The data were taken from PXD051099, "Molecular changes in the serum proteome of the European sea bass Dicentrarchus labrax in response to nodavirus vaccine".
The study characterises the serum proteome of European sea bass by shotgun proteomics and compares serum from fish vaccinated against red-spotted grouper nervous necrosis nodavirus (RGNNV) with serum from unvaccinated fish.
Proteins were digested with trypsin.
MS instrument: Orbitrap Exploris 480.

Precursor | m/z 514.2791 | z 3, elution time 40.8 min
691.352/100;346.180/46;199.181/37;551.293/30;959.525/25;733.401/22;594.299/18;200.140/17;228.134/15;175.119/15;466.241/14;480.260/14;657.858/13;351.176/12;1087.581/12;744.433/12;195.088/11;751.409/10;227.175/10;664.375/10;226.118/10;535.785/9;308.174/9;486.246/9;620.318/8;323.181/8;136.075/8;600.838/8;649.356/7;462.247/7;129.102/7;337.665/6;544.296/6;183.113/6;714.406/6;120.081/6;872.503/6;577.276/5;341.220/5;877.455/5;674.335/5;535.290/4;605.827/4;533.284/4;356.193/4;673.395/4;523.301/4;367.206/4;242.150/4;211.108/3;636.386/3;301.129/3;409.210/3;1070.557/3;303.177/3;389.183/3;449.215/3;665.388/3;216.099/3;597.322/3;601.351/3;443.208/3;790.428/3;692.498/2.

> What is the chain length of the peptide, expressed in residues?
Length: 14 residues.

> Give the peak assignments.
691.352 y(5); 346.180 y(5)(2+); 551.293 b(6); 733.401 b(8)-H2O; 594.299 y(4); 175.119 y(1); 466.241 y(3); 480.260 b(5); 195.088 b(2); 751.409 b(8); 664.375 b(7); 226.118 PQ internal; 308.174 b(3); 136.075 Y immonium; 462.247 b(5)-H2O; 337.665 y(5)-NH3(2+); 577.276 y(4)-NH3; 877.455 y(7); 533.284 b(6)-H2O; 523.301 a(6); 367.206 b(8)-H2O(2+); 636.386 a(7); 303.177 y(2); 389.183 PQY internal; 449.215 y(3)-NH3; 790.428 y(6)

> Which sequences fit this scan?
1. GHITAALSVPQYQR (99%)
Probably mixed in: IINLQSQAEQLKR [z=3] - 227.175 b(2); 341.220 b(3); 673.395 y(5); 744.433 y(6); 959.525 y(8); 1087.581 y(9)